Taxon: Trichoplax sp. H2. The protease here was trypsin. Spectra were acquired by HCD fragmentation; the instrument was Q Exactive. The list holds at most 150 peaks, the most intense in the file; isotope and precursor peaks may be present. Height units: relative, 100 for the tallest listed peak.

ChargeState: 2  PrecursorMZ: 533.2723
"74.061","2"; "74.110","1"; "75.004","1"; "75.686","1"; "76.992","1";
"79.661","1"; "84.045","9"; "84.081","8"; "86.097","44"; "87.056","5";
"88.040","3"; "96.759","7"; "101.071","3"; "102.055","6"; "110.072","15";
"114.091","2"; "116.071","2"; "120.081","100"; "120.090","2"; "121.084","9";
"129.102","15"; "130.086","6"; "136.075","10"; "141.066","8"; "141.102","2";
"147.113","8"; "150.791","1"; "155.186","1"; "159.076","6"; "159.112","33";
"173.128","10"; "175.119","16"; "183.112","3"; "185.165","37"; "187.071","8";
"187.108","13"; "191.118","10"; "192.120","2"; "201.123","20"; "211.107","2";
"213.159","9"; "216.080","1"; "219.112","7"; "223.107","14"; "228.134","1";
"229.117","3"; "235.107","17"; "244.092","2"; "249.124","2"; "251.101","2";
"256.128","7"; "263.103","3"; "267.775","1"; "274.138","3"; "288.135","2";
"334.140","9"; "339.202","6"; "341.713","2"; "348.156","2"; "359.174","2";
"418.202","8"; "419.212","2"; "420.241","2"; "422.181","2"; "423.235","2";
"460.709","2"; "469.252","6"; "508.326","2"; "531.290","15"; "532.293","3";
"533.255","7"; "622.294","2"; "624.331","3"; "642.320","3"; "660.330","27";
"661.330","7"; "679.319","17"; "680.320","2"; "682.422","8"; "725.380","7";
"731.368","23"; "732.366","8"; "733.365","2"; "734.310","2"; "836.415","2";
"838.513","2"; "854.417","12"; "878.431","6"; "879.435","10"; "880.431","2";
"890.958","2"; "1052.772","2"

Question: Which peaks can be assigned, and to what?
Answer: y1 +R 175.119, y3 +C[Carbamidomethyl]S 422.181, y5 +SI 622.294, y6 +G 679.319, y8 +SL 879.435, b2 +SV 187.108, b3 +S 274.138, b3-H2O 256.128, a2 159.112, imm. L/I 86.097, y6 iso1 680.320, y8 iso1 880.431

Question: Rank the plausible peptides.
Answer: SVSLGSIC[Carbamidomethyl]SR
How sure: 99%
Probably co-isolated: ADFAELNER/2 at m/z 532.75, with b2 187.071, b3 334.140, y3 418.202, y4 531.290, y5 660.330, y6 731.368, y7 878.431